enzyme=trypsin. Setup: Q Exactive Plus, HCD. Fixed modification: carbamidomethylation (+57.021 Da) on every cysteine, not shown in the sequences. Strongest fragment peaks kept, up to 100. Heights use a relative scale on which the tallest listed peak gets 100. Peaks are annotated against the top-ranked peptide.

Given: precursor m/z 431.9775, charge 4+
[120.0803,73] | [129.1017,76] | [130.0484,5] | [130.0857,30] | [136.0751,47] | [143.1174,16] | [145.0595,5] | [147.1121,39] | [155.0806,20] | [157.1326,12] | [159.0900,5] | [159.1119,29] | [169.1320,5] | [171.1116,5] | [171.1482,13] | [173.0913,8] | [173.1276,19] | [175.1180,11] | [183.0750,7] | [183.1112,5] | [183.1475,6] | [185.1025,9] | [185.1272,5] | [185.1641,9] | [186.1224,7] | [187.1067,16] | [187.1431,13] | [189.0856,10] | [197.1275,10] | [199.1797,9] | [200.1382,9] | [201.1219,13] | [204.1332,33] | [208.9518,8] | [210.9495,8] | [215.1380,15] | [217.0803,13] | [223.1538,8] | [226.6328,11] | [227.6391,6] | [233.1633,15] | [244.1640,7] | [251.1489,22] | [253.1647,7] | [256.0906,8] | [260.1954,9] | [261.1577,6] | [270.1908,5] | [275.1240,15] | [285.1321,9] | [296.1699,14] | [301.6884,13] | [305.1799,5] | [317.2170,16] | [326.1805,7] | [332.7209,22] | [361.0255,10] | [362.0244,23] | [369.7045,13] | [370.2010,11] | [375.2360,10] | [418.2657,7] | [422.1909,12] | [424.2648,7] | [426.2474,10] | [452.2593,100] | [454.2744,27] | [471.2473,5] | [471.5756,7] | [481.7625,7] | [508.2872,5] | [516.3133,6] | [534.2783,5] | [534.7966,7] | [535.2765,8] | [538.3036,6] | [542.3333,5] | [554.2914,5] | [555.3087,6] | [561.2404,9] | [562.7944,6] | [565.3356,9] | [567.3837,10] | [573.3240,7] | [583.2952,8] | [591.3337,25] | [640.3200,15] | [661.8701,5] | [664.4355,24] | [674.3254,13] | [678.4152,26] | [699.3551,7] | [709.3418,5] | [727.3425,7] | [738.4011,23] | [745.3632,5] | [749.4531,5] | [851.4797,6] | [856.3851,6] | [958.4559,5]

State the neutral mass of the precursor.
(m/z − 1.00728) × 4 = 1723.881 Da.

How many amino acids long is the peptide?
Residue count: 15.

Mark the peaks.
120.0803 (imm. F); 129.1017 (y1-H2O); 130.0857 (y1-NH3); 143.1174 (internal LG-CO); 145.0595 (internal GS); 147.1121 (y1); 157.1326 (internal AL-CO); 159.1119 (y3++); 171.1116 (internal LG); 173.0913 (a2); 183.0750 (b2-H2O); 185.1272 (internal AL); 186.1224 (y2-H2O); 187.1067 (y2-NH3); 189.0856 (internal SE-CO); 204.1332 (y2); 217.0803 (internal SE); 223.1538 (internal HL-CO); 226.6328 (b4-H2O++); 227.6391 (y4++); 233.1633 (internal IF-CO); 251.1489 (internal HL); 261.1577 (internal IF); 270.1908 (internal LR); 275.1240 (internal HH); 285.1321 (internal FH); 296.1699 (y5++); 317.2170 (y3); 369.7045 (y6++); 422.1909 (internal FHH); 426.2474 (y7++); 452.2593 (b4-H2O); 454.2744 (y4); 471.2473 (y12+++); 481.7625 (y8-H2O++); 534.2783 (y9++); 535.2765 (internal IFHH); 562.7944 (y10++); 583.2952 (b5-H2O); 591.3337 (y5); 640.3200 (b6-H2O); 738.4011 (y6); 745.3632 (b7); 851.4797 (y7)

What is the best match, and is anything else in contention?
EALRMGSEIFHHLGK
Estimated confidence: 99%

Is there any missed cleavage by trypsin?
1, after R4.